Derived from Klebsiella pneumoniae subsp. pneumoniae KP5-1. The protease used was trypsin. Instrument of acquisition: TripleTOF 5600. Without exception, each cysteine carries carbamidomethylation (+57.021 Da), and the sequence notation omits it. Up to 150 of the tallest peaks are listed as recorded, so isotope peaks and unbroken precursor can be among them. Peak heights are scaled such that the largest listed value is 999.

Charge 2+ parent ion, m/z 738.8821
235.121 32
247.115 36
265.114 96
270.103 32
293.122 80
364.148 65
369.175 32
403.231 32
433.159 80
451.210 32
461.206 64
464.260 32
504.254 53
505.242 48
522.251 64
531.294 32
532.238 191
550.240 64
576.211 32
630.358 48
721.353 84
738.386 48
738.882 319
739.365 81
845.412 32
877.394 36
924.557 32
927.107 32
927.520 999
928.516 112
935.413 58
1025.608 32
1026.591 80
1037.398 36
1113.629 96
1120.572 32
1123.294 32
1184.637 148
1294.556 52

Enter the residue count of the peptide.
14 residues long.

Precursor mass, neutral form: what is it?
Take the m/z, subtract 1.00728, multiply what remains by 2, and you get 1475.750 Da.

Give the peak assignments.
403.231 (y(3) +VER) | 531.294 (y(5) +GA) | 630.358 (y(6) +V) | 927.520 (y(9) +PTV) | 464.260 (y(9)^2) | 1026.591 (y(10) +V) | 1113.629 (y(11) +S) | 1184.637 (y(12) +A) | 293.122 (b(2) +YE) | 364.148 (b(3) +A) | 550.240 (b(5) +SV) | 433.159 (b(4)-H2O) | 532.238 (b(5)-H2O) | 265.114 (a(2)) | 522.251 (a(5)) | 738.882 (p^2) | 928.516 (y(9) iso1)

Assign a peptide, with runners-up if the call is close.
YEASVPTVVGAVER
Chance of being right: 99%

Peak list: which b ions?
b2, b3 and b5.

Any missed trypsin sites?
The peptide contains none.

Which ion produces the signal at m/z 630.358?
That's y(6) at m/z 630.358, in other words the last 6 residues (VGAVER), charge 1+.

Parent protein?
5-methyltetrahydropteroyltriglutamate-homocysteine methyltransferase (xecA1, A0AB74QPA7), residues 94 to 107 (other genes whose proteins hold it: 7).